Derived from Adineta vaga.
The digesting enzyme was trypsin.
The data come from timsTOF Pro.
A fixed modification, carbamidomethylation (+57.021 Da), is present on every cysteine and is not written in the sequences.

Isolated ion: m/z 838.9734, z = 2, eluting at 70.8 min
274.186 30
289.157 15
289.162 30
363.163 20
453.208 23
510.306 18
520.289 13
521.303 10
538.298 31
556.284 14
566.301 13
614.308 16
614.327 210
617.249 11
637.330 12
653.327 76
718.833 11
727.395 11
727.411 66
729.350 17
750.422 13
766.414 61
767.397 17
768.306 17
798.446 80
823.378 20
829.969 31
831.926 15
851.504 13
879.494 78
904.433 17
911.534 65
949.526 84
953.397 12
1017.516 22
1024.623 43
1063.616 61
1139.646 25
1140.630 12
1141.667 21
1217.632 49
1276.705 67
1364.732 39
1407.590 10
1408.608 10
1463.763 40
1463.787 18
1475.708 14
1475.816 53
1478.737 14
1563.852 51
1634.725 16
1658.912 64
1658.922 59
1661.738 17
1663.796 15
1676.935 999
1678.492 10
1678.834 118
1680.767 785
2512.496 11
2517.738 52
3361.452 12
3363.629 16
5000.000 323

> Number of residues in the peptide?
Length: 15 residues.

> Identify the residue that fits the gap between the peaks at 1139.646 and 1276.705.
For a gap of 137.059, the match is histidine (H), with residue mass 137.059.

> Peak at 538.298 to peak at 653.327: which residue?
The gap comes to 115.029. The residue that fits is aspartate (D), residue mass 115.027.

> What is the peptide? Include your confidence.
ISLSHDILAIPLDNR [firm]

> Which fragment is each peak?
- y(2), 289.162
- int(LSHD), 453.208
- a(5), 510.306
- b(5)-H2O, 520.289
- b(5), 538.298
- y(5), 614.327
- b(6), 653.327
- y(6), 727.411
- b(7), 766.414
- y(7), 798.446
- precursor-H2O++, 829.969
- a(8), 851.504
- b(8), 879.494
- y(8), 911.534
- y(9), 1024.623
- b(10), 1063.616
- y(10), 1139.646
- y(11), 1276.705
- y(14), 1563.852
- precursor, 1676.935